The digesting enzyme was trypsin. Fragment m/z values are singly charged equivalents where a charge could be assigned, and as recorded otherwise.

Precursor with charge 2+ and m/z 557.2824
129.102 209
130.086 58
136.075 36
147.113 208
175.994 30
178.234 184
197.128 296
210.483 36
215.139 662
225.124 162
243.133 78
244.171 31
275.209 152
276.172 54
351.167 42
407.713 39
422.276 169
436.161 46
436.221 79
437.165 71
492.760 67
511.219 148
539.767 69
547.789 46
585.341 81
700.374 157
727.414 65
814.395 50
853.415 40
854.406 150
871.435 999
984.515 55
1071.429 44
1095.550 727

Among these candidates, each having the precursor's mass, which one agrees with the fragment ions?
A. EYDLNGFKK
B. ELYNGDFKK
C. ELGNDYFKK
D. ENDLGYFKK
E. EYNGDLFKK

(C)
Matched fragment ions of the b and y series: 5 for A, 8 for B, 12 for C, 6 for D and 5 for E.

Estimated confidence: 0.99
Ion assignments: 147.11 [y1]; 275.21 [y2]; 422.28 [y3]; 585.34 [y4]; 700.37 [y5]; 814.40 [y6]; 407.71 [y6^2]; 871.44 [y7]; 436.22 [y7^2]; 984.52 [y8]; 492.76 [y8^2]; 243.13 [b2]; 129.10 [y1-H2O]; 130.09 [y1-NH3]; 853.42 [y7-H2O]; 854.41 [y7-NH3]; 225.12 [b2-H2O]; 511.22 [b5-H2O]; 215.14 [a2]; 276.17 [FK internal]; 136.08 [imm. Y]